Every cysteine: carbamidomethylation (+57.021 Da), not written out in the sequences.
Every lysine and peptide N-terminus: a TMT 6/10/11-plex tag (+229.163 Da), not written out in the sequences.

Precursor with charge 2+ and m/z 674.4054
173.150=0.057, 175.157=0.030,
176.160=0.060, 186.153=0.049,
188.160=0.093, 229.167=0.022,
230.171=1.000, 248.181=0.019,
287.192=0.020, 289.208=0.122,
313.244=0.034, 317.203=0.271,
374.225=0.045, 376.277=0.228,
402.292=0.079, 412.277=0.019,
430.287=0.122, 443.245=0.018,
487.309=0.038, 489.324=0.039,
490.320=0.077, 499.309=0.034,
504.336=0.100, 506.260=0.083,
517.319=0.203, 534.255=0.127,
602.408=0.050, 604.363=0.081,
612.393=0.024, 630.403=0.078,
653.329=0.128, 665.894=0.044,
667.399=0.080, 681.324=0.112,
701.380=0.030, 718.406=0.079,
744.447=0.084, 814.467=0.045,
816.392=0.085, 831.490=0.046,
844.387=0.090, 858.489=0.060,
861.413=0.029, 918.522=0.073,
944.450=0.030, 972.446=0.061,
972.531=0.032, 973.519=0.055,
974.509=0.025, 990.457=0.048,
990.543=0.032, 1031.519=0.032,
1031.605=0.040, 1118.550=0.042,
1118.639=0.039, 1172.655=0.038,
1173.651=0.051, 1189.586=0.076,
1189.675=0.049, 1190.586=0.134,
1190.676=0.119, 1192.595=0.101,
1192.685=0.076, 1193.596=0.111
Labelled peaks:
376.277 y1 +K
490.320 y2 +N
604.363 y3 +N
718.406 y4 +N
831.490 y5 +L
918.522 y6 +S
1031.605 y7 +L
317.203 b1 +S
430.287 b2 +L
517.319 b3 +S
630.403 b4 +L
744.447 b5 +N
858.489 b6 +N
972.531 b7 +N
701.380 y4-NH3
814.467 y5-NH3
412.277 b2-H2O
499.309 b3-H2O
612.393 b4-H2O
289.208 a1
402.292 a2
489.324 a3
602.408 a4
665.894 parent-NH3++
230.171 cleaved tag
Putative peptide: SLSLNNNK
Chance of being right: 99%
Mods: only the fixed ones
Chemical formula: C52[13C]8H104N14[15N]2O18
Bonds covered: 7 of 7
Protein match: Leucine-rich repeat-containing protein 57 (Lrrc57, Q9D1G5)
Residues: 66-73
Precursor neutral mass: 1346.796 Da
Residues whose order the peaks leave open: none
Probable co-eluting peptide: SGCFYQK, 2+, precursor 674.36. Ions: b2 374.225, y2 504.336, b3 534.255, y3 667.399, b4 681.324, b5 844.387, b6 972.446, y6 1031.519

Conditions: The sample was sourced from Mus musculus. Experimental condition: material: spinal cord, Triton X-100 insoluble fraction; extract: 0.5% Triton X-100 insoluble fraction. The proteins were cleaved with trypsin. Data acquired on Orbitrap Fusion Lumos.